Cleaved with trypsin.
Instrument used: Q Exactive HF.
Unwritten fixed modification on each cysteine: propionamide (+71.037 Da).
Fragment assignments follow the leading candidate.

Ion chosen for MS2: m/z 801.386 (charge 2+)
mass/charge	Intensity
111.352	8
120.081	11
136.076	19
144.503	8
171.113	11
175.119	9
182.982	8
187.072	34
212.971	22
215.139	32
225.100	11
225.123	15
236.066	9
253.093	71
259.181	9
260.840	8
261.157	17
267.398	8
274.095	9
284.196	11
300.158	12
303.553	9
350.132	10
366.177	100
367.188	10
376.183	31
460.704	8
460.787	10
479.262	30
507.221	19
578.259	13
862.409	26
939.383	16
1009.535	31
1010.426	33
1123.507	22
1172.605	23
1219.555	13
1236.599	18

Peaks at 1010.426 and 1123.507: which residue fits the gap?
The difference is 113.081, which corresponds to leucine or isoleucine (L/I), residue mass 113.084.

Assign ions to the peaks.
| m/z | ion |
|---|---|
| 261.157 | y3 +GGK |
| 376.183 | y4 +N(deam) |
| 507.221 | y5 +M |
| 578.259 | y6 +A |
| 939.383 | y9 +TME |
| 1010.426 | y10 +A |
| 1123.507 | y11 +L |
| 1236.599 | y12 +L |
| 253.093 | b2 +DH |
| 366.177 | b3 +L |
| 479.262 | b4 +L |
| 1219.555 | y12-17 |
| 225.100 | a2 |

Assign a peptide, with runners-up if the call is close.
DHLLLATMEAMN(deam)GGK
Estimated probability: 0.99
Competing matches: none close

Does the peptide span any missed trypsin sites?
None were missed.